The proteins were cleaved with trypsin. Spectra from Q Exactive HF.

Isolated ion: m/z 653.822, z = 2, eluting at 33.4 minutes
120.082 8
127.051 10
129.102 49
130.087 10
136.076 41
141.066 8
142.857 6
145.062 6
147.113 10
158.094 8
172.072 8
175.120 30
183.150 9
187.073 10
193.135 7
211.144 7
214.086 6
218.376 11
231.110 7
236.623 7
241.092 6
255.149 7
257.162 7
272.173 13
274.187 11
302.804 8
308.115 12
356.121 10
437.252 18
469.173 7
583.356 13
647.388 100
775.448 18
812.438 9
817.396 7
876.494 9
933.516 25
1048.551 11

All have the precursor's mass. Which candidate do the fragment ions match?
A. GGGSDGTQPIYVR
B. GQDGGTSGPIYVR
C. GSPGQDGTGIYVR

Chosen: A (GGGSDGTQPIYVR). Looking at matched b and y ions, we get 9 for A, 4 for B and 4 for C.

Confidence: near certain, 99%
Assignments: 127.051 -> internal-GS-H2O | 136.076 -> imm(Y) | 145.062 -> internal-GS | 158.094 -> y1-NH3 | 172.072 -> b3 | 175.120 -> y1 | 183.150 -> internal-PI-CO | 211.144 -> internal-PI | 241.092 -> b4-H2O | 257.162 -> y2-NH3 | 274.187 -> y2 | 356.121 -> b5-H2O | 437.252 -> y3 | 647.388 -> y5 | 775.448 -> y6 | 876.494 -> y7 | 933.516 -> y8 | 1048.551 -> y9